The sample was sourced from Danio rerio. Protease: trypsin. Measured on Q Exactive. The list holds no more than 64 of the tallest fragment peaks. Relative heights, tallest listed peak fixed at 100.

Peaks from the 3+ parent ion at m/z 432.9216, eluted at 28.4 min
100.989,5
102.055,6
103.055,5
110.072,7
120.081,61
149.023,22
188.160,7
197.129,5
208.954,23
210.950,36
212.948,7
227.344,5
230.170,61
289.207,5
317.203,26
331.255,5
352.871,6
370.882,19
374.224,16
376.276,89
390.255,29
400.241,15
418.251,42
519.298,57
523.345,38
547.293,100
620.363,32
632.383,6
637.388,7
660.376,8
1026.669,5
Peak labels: b3 = 547.293, y1 = 376.276, imm. F = 120.081, cleaved tag = 230.170, a3 = 519.298, b2 = 418.251, y2 = 523.345, y3-NH3 = 620.363, a2 = 390.255, b1 = 317.203, b2-H2O = 400.241, b4 = 660.376, y3 = 637.388, imm. E = 102.055, a4 = 632.383, a1 = 289.207
Top candidate: [TMT6plex]-STEINFK[TMT6plex]
Chance of being right: 0.99
Share of listed intensity explained: 77%
Backbone bonds with an ion: 6 of 6
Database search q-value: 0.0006
Observed mass: 1295.743 Da